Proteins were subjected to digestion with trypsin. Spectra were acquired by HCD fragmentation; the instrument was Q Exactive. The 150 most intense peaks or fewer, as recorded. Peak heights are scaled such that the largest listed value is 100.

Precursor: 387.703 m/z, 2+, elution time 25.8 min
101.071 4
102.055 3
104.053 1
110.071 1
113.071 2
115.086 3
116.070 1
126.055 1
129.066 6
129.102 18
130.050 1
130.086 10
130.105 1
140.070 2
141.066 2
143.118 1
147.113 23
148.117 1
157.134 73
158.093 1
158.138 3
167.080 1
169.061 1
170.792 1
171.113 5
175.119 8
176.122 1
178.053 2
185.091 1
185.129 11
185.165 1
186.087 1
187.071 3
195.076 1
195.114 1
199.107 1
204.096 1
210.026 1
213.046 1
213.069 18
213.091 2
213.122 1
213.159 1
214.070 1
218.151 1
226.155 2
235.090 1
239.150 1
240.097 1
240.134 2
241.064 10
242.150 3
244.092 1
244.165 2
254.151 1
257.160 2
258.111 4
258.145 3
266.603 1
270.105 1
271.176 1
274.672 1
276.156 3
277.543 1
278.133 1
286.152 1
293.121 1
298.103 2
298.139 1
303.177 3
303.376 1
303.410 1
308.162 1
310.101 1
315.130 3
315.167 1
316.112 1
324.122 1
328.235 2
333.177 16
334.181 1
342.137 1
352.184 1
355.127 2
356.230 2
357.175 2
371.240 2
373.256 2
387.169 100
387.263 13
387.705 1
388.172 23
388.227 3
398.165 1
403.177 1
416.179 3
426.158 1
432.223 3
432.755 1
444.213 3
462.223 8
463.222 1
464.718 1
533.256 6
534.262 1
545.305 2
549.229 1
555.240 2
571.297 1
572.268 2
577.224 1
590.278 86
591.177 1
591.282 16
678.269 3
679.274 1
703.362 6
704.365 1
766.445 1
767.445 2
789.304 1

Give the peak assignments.
147.11 -> y(1), 276.16 -> y(2), 333.18 -> y(3), 462.22 -> y(4), 533.26 -> y(5), 590.28 -> y(6), 703.36 -> y(7), 352.18 -> y(7)^2, 185.13 -> b(2), 242.15 -> b(3), 129.10 -> y(1)-H2O, 130.09 -> y(1)-NH3, 258.15 -> y(2)-H2O, 315.17 -> y(3)-H2O, 444.21 -> y(4)-H2O, 572.27 -> y(6)-H2O, 157.13 -> a(2), 387.71 -> prec^2, 101.07 -> internal GA-CO, 129.07 -> internal GA, 143.12 -> internal LG-CO, 169.06 -> internal EG-H2O, 171.11 -> internal LG, 187.07 -> internal EG, 240.10 -> internal GAE-H2O, 258.11 -> internal GAE, 298.10 -> internal EGE-H2O, 315.13 -> internal GAEG, 316.11 -> internal EGE, 102.06 -> imm(E), 130.11 -> y(1)-H2O isotope, 148.12 -> y(1) isotope, 158.14 -> a(2) isotope, 334.18 -> y(3) isotope, 463.22 -> y(4) isotope, 534.26 -> y(5) isotope, 591.28 -> y(6) isotope, 704.37 -> y(7) isotope

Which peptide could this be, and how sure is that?
ALGAEGEK, probability 99%

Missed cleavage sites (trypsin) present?
No, none.